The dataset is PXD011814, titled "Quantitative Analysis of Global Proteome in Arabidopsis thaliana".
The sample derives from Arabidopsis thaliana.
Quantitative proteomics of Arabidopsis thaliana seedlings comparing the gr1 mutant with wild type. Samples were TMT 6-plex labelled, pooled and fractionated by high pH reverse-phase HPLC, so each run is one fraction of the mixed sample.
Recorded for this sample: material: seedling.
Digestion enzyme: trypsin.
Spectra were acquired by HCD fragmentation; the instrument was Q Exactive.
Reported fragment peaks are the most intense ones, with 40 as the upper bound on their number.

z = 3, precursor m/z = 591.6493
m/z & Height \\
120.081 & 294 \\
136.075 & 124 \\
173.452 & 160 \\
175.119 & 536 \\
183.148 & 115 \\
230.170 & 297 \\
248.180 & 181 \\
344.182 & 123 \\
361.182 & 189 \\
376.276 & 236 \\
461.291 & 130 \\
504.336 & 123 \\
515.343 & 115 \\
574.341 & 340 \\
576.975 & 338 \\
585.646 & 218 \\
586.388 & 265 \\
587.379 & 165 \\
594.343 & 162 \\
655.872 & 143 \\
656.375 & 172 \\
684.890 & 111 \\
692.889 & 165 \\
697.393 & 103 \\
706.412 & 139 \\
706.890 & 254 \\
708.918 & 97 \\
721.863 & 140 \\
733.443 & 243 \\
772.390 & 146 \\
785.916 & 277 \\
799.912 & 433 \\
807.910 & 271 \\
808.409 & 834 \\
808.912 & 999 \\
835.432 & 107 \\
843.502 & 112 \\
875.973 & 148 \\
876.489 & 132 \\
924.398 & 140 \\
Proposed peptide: [TMT6plex]-TALAFVTLTNEGER and a sodium ion in place of a proton (+21.982 Da), position not fixed by the fragments 35%; alternatively something else 65%
Neutral mass: 1771.926 Da
Identified fragments: 175.119 (y1), 230.170 (cleaved tag), 120.081 (imm. F), 733.443 (b5), 585.646 (precursor-H2O³⁺), 361.182 (y3), 721.863 (y13²⁺), 924.398 (y8-NH3), 515.343 (b3)